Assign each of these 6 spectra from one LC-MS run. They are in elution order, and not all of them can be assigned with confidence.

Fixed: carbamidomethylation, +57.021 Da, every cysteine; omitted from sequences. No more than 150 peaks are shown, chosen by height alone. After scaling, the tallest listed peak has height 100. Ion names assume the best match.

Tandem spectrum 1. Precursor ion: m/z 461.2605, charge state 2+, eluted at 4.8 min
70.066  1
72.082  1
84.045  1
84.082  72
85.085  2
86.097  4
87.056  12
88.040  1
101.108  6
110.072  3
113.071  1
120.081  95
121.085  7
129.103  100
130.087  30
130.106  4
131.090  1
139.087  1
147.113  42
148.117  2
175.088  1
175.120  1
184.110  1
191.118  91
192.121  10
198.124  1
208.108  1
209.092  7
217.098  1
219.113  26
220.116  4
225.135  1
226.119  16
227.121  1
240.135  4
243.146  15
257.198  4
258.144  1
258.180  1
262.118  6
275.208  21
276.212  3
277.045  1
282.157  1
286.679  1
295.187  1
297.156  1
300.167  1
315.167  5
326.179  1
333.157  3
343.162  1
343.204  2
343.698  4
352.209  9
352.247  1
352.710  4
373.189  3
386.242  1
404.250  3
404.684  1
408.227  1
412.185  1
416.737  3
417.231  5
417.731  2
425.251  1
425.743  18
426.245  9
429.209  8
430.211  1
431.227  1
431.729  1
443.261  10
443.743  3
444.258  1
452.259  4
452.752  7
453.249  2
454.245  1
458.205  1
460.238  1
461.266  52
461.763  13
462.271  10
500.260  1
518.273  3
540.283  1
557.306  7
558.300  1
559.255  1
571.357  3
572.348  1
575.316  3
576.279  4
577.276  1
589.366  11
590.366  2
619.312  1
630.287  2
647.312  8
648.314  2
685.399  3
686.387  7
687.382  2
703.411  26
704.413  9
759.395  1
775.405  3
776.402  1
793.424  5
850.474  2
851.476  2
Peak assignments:
mz,ion
84.05,imm(E-H2O)
84.08,imm(K-NH3)
85.09,imm(K-NH3)+i
87.06,imm(N)
101.11,imm(K)
120.08,imm(F)
121.09,imm(F)+i
129.10,y1-H2O
130.09,y1-NH3
130.11,y1-H2O+i
131.09,y1-NH3+i
147.11,y1
148.12,y1+i
191.12,a2
192.12,a2+i
219.11,b2
220.12,b2+i
240.14,internal EK-H2O
243.15,internal NK
257.20,y2-H2O
258.14,internal EK
258.18,y2-NH3
262.12,internal FN
275.21,y2
276.21,y2+i
295.19,y5^2
297.16,internal KGE-H2O
300.17,internal NKG
315.17,internal KGE
333.16,b3
343.20,y6-H2O^2
343.70,y6-NH3^2
352.21,y6^2
352.71,y6^2+i
386.24,y3-H2O
404.25,y3
416.74,y7-H2O^2
417.23,y7-NH3^2
417.73,y7-NH3^2+i
425.74,y7^2
426.25,y7^2+i
429.21,internal NKGE
430.21,internal NKGE+i
443.26,y4-H2O
452.26,parent-H2O^2
452.75,parent-NH3^2
453.25,parent-NH3^2+i
500.26,b5-H2O
518.27,b5
571.36,y5-H2O
589.37,y5
590.37,y5+i
630.29,b6-NH3
647.31,b6
648.31,b6+i
685.40,y6-H2O
686.39,y6-NH3
703.41,y6
704.41,y6+i
775.41,b7
776.40,b7+i
850.47,y7
851.48,y7+i
Call: AFNKGEKK [almost certain]
Intensity explained: 82%
Cleavages seen: 6 of 7
Source protein: Integrin beta-1 (Itgb1, P09055)

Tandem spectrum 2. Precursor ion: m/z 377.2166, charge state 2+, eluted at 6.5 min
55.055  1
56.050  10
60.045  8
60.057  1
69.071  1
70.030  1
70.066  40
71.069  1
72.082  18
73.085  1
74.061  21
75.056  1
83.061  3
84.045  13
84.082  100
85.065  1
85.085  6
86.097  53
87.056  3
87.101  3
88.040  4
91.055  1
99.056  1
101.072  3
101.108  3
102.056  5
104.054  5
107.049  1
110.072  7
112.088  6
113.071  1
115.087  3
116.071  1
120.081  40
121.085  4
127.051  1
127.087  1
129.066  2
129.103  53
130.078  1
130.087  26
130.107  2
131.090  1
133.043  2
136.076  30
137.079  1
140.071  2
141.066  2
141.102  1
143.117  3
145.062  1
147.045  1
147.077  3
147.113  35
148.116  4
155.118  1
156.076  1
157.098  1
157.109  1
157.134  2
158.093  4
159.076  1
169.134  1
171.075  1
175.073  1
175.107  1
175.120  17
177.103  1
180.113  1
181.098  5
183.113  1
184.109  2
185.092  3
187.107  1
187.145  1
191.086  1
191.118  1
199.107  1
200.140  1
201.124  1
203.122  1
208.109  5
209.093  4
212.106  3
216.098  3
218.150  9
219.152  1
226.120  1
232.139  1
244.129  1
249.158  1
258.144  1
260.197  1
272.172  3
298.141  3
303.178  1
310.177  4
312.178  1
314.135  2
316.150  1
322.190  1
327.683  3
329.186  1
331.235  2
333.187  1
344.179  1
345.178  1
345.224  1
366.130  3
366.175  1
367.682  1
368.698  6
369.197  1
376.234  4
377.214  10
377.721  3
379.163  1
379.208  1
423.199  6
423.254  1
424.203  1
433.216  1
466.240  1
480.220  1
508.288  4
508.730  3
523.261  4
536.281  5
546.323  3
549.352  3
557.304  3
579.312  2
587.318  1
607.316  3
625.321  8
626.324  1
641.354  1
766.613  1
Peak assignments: none
Call: no reliable match

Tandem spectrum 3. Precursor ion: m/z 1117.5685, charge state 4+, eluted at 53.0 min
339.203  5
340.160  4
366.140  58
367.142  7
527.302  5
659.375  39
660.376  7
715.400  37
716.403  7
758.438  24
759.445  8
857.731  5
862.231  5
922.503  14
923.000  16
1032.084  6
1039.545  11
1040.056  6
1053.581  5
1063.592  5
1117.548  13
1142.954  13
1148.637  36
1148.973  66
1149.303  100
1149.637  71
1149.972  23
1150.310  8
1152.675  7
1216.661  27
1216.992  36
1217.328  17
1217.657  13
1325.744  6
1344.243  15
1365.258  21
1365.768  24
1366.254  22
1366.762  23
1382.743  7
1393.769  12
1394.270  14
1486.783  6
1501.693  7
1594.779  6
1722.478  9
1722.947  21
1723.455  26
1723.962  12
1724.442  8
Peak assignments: none
Call: no peptide assigned

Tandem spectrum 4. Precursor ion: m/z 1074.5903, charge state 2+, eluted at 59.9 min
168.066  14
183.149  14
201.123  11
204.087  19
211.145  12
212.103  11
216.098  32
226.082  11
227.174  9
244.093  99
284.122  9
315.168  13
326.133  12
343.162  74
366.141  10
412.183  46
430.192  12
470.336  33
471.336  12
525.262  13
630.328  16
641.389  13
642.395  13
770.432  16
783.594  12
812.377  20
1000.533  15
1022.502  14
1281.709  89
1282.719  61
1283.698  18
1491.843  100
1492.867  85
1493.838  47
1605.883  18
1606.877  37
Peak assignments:
mz,ion
183.15,internal PL-CO
201.12,internal SL
211.15,internal PL
212.10,internal NP
216.10,a2
226.08,b2-H2O
227.17,internal LL
244.09,b2
315.17,a3
326.13,b3-NH3
343.16,b3
412.18,b4-H2O
430.19,b4
470.34,y4
471.34,y4+i
525.26,b5-H2O
770.43,y7
1000.53,y9
1281.71,y12
1282.72,y12+i
1491.84,y14
1605.88,y15
Call: NEVSLNPLPLATEEGNPLLK [almost certain]
Intensity explained: 69%
Cleavages seen: 9 of 19
Source protein: Neutral amino acid transporter B(0) (Slc1a5, P51912)

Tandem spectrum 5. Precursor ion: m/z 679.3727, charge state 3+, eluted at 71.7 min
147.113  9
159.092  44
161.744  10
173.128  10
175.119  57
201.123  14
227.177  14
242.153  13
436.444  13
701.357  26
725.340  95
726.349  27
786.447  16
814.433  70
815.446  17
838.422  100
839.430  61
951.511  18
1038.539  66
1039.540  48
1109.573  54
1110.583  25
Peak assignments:
mz,ion
173.13,internal VT-CO
175.12,y1
201.12,internal VT
227.18,internal LI
701.36,b7
725.34,y5
726.35,y5+i
814.43,b8
838.42,y6
839.43,y6+i
951.51,y7
1038.54,y8
1039.54,y8+i
1109.57,y9
1110.58,y9+i
Call: DKEVTGALIASLINCYIR [highly likely]
Intensity explained: 85%
Cleavages seen: 8 of 17
Source protein: Nuclear pore complex protein Nup155 (Nup155, Q99P88)

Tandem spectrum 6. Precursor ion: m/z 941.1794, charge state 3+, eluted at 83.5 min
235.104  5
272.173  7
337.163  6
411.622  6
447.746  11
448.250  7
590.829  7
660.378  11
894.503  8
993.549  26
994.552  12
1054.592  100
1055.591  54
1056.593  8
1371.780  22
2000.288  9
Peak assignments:
mz,ion
337.16,b4
447.75,b9^2
448.25,b9^2+i
660.38,b7
993.55,b10
994.55,b10+i
1054.59,y9
1055.59,y9+i
1056.59,y9+2i
1371.78,y12
Call: GHAAPILYAVWAEAGFLPEAELLNLR [about even]

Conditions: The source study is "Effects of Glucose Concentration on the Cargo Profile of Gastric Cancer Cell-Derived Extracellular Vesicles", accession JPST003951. The sample under study is from Mus musculus. Experimental condition: strain: GAN-KP gastric cancer cells; material: extracellular vesicles from conditioned medium. Enzymatic digestion was performed using trypsin. Spectra were acquired on Q Exactive.